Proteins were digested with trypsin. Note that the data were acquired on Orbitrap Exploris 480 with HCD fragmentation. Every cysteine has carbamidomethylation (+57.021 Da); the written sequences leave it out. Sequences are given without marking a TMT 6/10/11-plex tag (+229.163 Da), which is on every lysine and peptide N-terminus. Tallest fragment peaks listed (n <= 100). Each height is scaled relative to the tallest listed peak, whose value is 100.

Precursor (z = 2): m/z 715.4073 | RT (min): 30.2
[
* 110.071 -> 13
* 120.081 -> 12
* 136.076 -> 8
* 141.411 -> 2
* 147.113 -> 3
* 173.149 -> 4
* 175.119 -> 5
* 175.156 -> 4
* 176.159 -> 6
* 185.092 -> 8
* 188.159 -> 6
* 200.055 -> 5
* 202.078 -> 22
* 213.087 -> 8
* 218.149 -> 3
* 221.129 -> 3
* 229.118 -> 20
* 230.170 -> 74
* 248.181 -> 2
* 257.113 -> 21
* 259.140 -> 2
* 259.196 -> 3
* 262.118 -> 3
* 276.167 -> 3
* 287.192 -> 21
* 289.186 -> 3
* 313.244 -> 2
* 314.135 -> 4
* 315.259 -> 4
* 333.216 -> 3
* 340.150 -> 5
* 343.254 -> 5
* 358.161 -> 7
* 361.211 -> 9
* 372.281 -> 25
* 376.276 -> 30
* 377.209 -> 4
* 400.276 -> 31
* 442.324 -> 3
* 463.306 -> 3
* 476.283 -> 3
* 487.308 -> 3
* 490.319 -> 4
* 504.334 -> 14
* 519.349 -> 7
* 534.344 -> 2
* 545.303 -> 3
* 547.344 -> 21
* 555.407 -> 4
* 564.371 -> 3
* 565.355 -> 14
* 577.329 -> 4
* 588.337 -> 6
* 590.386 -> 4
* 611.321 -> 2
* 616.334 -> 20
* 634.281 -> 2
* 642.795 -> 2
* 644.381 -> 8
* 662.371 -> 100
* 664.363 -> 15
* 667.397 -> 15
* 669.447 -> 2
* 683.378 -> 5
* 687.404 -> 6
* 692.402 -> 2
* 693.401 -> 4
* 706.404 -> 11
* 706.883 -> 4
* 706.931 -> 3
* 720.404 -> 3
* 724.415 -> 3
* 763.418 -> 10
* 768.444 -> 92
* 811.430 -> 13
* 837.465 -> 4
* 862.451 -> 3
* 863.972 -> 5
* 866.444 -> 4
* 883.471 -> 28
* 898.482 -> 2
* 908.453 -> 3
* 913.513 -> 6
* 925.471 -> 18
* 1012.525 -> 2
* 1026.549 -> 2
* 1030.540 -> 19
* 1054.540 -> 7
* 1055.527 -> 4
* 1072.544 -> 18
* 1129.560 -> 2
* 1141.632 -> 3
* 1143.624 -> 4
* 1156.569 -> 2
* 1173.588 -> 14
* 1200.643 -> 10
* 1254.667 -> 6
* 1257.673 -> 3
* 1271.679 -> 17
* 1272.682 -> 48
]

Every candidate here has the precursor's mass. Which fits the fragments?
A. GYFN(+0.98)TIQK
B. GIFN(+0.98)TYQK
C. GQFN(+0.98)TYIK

It's B: GIFN(+0.98)TYQK. Matched b and y fragment ions: 5 for A, 13 for B and 4 for C.

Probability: 0.99
Assigned peaks: 662.371 b4, 768.444 y4, 230.170 whole tag, 400.276 b2, 376.276 y1, 883.471 y5, 372.281 a2, 547.344 b3, 287.192 b1, 1030.540 y6, 667.397 y3, 504.334 y2, 120.081 immonium F, 706.404 precursor-H2O^2, 763.418 b5, 136.076 immonium Y, 1054.540 b7, 519.349 a3, 866.444 y5-NH3, 1143.624 y7, 259.196 a1, 487.308 y2-NH3, 1026.549 a7, 1012.525 y6-H2O